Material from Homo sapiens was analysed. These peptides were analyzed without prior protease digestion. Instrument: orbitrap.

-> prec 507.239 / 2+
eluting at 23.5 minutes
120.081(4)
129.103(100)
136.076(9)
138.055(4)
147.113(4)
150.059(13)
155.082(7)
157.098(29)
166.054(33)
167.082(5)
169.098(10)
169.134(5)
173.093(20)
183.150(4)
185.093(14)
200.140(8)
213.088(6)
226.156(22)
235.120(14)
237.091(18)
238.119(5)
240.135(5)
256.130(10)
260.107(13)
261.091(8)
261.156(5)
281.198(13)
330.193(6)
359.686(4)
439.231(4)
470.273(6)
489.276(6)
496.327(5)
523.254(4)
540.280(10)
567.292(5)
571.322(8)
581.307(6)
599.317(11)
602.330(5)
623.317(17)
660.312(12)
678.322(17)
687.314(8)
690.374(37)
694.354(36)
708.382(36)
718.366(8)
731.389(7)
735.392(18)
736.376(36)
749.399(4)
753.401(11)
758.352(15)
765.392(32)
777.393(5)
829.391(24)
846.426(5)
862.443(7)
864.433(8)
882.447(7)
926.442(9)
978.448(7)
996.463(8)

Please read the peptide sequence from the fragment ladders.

Precursor record: m/z 507.239 | charge 2+ | neutral mass 1012.463 Da.

y-ion series, C-terminus onward, starting at 19.018 (water plus a proton):
y? 439.231: +420.213 = a gap of unknown composition
y? 540.280: +101.049 = T
y? 687.314: +147.034 = M(+15.99)
y? 758.352: +71.038 = A
y? 829.391: +71.039 = A
y? 926.442: +97.051 = P
Delta mass, final y ion to intact peptide (MH+): 87.03 = S

Series: b; read from: N-terminus; start: a proton (1.007):
b2 185.093: +184.086 = maybe P + S; order not shown
b3 256.130: +71.037 = A

Partial sequence: SPAAM[+15.9949]T{420.213}.

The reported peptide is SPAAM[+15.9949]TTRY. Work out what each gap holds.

420.213: TRY, 420.212 by calculation
Peptide mass: 1012.465 Da (calculated).

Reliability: very strong, 99%
What each peak is:
imm. Y	136.08
a2	157.10
b2-H2O	167.08
b2	185.09
b3-H2O	238.12
b3	256.13
y3	439.23
y4-NH3	523.25
y4	540.28
y5-CH4SO	623.32
y5	687.31
y6-CH4SO	694.35
y6	758.35
y7-CH4SO	765.39
y7	829.39
y8-CH4SO	862.44
y8	926.44